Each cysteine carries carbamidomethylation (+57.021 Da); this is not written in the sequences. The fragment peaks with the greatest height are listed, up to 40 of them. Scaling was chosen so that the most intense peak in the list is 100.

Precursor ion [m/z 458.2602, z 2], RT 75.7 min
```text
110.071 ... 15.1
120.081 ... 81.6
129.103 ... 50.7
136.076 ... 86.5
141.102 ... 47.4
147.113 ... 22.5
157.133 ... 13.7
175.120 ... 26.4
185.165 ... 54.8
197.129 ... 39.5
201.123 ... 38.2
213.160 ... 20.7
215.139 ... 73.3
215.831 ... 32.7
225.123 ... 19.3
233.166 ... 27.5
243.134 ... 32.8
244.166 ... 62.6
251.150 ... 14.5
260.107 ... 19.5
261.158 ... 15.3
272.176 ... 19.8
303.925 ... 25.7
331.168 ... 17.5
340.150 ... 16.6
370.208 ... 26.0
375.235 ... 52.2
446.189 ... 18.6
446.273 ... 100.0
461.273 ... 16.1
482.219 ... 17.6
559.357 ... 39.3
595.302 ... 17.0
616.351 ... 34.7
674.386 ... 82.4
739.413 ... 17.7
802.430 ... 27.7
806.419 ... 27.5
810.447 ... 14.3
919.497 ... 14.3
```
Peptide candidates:
  IWCVIPK: good, 90%
PTMs: only the fixed ones
Formula: C44H70N10O9S
Bond coverage: 4 of 6
Protein's organism: Mus musculus
Order not fixed by the main ion series: C3-I5
Peak assignments: y2 (244.166) | y1-H2O (129.103) | y5 (616.351) | y6 (802.430) | y1 (147.113) | a2 (272.176)
Probable second peptide in the scan: ELDLASLR [z=2] - y1 (175.120) | b2 (243.134) | y3 (375.235) | y4 (446.273) | y5 (559.357) | y6 (674.386)

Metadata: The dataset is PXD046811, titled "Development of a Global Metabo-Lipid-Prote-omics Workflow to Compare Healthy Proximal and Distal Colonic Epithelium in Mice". The sample was sourced from Mus musculus. Sample details: genotype: wild type; health: healthy. Enzymatic digestion was performed using trypsin. Mass spectrometer Q Exactive HF-X, fragmentation HCD.